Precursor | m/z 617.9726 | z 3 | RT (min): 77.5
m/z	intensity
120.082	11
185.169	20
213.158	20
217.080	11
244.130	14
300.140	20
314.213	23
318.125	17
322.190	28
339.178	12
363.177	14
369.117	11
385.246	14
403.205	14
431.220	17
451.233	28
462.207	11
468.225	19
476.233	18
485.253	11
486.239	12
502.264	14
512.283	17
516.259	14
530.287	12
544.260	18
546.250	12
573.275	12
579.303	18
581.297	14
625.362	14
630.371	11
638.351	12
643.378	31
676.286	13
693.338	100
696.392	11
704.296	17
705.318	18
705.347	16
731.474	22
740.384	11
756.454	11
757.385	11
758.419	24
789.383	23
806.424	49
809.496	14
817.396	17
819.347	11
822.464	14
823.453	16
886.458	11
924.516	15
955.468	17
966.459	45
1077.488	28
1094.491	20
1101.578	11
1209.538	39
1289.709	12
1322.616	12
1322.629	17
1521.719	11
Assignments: 322.190 [y(2)+] | 451.233 [y(3)+] | 579.303 [y(4)+] | 693.338 [y(5)+] | 806.424 [y(6)+] | 966.459 [y(7)+] | 1094.491 [y(8)+] | 1209.538 [y(9)+] | 1322.616 [y(10)+] | 213.158 [b(2)+] | 314.213 [b(3)+] | 530.287 [b(5)+] | 643.378 [b(6)+] | 886.458 [b(8)+] | 789.383 [y(6)-NH3+] | 1077.488 [y(8)-NH3+] | 512.283 [b(5)-H2O+] | 625.362 [b(6)-H2O+] | 740.384 [b(7)-H2O+] | 185.169 [a(2)+] | 431.220 [TSEI internal] | 120.082 [Imm-F]
Sequences that fit:
* IVTSEIDQC[+57.0215]LNQEFR | almost certain
Modifications: carbamidomethylation on C9
Elemental formula: C78H126N22O28S
Monoisotopic mass: 1850.8833 Da
Matched intensity: 49%
Bonds covered: 11 of 14
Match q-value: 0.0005
Measured neutral mass: 1850.896 Da

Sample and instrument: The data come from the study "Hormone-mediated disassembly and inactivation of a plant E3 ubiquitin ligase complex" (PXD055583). Sample origin: Arabidopsis thaliana. Cleaved with trypsin. Spectrometer: TripleTOF 5600.